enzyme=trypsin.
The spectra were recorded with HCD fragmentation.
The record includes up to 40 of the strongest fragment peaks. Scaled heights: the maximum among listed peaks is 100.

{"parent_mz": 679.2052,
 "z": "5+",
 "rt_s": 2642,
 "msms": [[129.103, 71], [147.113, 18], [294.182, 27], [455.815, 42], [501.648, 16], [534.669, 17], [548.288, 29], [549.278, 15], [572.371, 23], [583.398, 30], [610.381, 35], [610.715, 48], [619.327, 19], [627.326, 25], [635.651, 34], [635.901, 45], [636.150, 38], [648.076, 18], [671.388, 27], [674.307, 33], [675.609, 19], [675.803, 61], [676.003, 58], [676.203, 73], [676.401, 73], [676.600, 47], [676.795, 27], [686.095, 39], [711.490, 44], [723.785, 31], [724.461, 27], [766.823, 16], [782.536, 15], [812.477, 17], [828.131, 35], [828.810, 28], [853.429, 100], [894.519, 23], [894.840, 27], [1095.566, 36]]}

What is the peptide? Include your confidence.
  TRLVLKAKGIRHEVININLKNKPEWFFK (prob. 0.99)

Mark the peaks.
129.103 y1-H2O
147.113 y1
294.182 y2
455.815 b8²⁺
501.648 b13³⁺
534.669 b14³⁺
548.288 y8²⁺
572.371 b15³⁺
583.398 b5
610.381 b16³⁺
610.715 b16³⁺ M+1
627.326 y4
648.076 b17³⁺
675.609 precursor-H2O⁵⁺
675.803 precursor-NH3⁵⁺
676.003 precursor-NH3⁵⁺ M+1
676.203 precursor-NH3⁵⁺ M+2
676.401 precursor-NH3⁵⁺ M+3
686.095 b18³⁺
711.490 b6
723.785 b19³⁺
782.536 b7
828.131 y20³⁺
853.429 y6
1095.566 y8

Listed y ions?
y1, y2, y4, y6, y8 and y20.

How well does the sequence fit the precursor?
+3.8 ppm, based on a calculated m/z of 679.2026.

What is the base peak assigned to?
That peak, m/z 853.429, is y6: the last 6 residues (PEWFFK), charge 1+.